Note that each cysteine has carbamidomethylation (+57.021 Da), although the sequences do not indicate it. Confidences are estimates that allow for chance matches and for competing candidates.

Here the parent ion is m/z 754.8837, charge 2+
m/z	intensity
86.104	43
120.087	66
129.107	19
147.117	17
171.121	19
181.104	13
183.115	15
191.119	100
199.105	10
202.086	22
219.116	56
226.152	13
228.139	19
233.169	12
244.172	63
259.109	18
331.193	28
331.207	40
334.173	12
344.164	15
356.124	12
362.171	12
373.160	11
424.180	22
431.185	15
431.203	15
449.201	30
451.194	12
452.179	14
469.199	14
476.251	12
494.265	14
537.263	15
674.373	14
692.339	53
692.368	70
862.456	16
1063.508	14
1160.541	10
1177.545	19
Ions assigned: 147.117 is y1+; 191.119 is a2+; 199.105 is internal PT; 202.086 is internal NS; 219.116 is b2+; 226.152 is y2-H2O+; 228.139 is internal LN; 244.172 is y2+; 259.109 is internal SNG; 331.193 is y3+; 344.164 is internal PTY-H2O; 362.171 is internal PTY; 449.201 is internal PTYS; 476.251 is y4-H2O+; 494.265 is y4+; 674.373 is y6-H2O+; 692.368 is y6+; 862.456 is y8+; 1063.508 is y10+; 1160.541 is b11-H2O+; 1177.545 is y11+
ID: AFLNSNGLPTYSPK (prob. 99%)
Modifications: none | Molecular formula: C69H105N17O21 | Precursor mass error: -9.4 ppm | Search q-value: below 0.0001 | Observed mass: 1507.753 Da | Order taken from the database: A1-F2, S5-N6, G7-L8, P9-T10

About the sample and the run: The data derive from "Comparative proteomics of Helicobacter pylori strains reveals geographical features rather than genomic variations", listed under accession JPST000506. Sample conditions: organism: Helicobacter pylori. Digestion was done with trypsin.